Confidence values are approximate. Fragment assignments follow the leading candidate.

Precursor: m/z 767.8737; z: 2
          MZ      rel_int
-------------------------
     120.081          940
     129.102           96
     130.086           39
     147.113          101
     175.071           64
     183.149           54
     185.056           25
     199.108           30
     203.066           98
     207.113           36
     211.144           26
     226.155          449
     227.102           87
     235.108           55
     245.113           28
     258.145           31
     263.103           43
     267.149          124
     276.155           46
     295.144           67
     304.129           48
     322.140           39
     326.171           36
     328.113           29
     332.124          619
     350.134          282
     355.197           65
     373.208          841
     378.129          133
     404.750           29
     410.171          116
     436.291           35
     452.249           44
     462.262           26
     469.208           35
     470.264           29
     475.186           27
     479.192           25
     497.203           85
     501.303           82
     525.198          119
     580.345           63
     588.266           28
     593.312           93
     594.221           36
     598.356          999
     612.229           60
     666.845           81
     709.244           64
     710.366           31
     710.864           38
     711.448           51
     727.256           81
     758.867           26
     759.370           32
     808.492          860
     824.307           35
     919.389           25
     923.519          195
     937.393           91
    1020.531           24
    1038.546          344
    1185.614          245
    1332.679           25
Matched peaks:
| m/z | ion |
|---|---|
| 147.113 | y1 |
| 276.155 | y2 |
| 373.208 | y3 |
| 501.303 | y4 |
| 598.356 | y5 |
| 808.492 | y7 |
| 404.750 | y7^2+ |
| 923.519 | y8 |
| 462.262 | y8^2+ |
| 1038.546 | y9 |
| 1185.614 | y10 |
| 593.312 | y10^2+ |
| 1332.679 | y11 |
| 666.845 | y11^2+ |
| 710.366 | y12^2+ |
| 203.066 | b2 |
| 350.134 | b3 |
| 497.203 | b4 |
| 612.229 | b5 |
| 727.256 | b6 |
| 824.307 | b7 |
| 937.393 | b8 |
| 129.102 | y1-H2O |
| 130.086 | y1-NH3 |
| 258.145 | y2-H2O |
| 355.197 | y3-H2O |
| 580.345 | y5-H2O |
| 1020.531 | y9-H2O |
| 185.056 | b2-H2O |
| 332.124 | b3-H2O |
| 479.192 | b4-H2O |
| 594.221 | b5-H2O |
| 709.244 | b6-H2O |
| 919.389 | b8-H2O |
| 175.071 | a2 |
| 322.140 | a3 |
| 469.208 | a4 |
| 758.867 | precursor-H2O^2+ |
| 183.149 | internal PI-CO |
| 199.108 | internal PE-CO |
| 207.113 | internal SF-CO |
| 211.144 | internal PI |
| 226.155 | internal PK |
| 227.102 | internal PE |
| 235.108 | internal SF |
| 263.103 | internal FD |
| 267.149 | internal FF-CO |
| 295.144 | internal FF |
| 326.171 | internal DPI |
| 328.113 | internal DDP |
| 378.129 | internal FDD |
| 410.171 | internal FFD |
| 436.291 | internal PIPK |
| 452.249 | internal PKPE |
| 525.198 | internal FFDD |
| 120.081 | imm(F) |
| 710.864 | y12^2+ 13C |
| 759.370 | precursor-H2O^2+ 13C |
Leading candidate: DSFFDDPIPKPEK
Probability correct: 99%
Mass error: -1.5 ppm | Protein's organism: Homo sapiens

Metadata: The material is from Homo sapiens. These are HCD spectra.